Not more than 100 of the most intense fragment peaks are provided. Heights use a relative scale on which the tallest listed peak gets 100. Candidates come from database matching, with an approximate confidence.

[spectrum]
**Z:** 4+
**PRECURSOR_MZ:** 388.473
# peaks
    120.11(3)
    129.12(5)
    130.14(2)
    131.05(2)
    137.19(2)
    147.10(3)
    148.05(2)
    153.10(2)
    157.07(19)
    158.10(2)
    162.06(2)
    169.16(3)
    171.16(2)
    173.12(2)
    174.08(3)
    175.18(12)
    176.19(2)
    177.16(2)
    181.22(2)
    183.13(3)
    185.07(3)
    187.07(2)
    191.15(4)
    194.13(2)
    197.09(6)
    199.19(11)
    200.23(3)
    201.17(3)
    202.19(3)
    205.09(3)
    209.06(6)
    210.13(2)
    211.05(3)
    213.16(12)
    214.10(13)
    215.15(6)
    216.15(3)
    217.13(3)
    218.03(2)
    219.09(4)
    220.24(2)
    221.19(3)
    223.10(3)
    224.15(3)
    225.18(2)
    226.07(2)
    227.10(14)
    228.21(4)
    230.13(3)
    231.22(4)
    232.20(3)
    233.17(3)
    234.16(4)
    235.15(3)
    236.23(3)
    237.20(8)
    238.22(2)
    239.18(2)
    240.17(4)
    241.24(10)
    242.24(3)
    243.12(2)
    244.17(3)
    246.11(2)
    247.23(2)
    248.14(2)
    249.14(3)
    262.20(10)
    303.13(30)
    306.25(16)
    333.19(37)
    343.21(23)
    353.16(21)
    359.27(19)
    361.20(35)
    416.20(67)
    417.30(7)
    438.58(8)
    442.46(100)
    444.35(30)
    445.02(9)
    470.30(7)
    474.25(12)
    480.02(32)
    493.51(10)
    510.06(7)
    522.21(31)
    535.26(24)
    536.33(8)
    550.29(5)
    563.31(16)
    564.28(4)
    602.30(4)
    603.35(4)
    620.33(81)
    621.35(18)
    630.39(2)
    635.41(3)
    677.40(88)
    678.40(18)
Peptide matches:
#1 IAQYKAGVVPVSYR, 0.99
Modifications: none | Chemical formula: C72H115N19O19 | Matched intensity: 23% | Cleavages seen: 8 of 13 | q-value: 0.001 | Neutral mass: 1549.863 Da
Peak assignments: 175.18 -> y1, 213.16 -> y3++, 474.25 -> y9++, 359.27 -> y10+++, 620.33 -> y11++, 480.02 -> y13+++, 185.07 -> b2, 416.20 -> b8++

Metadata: The sample analysed here came from Arabidopsis thaliana. The proteins had been digested by trypsin. The instrument was LTQ Orbitrap Velos. Fragments were measured at unit resolution, so match them within 0.5 m/z.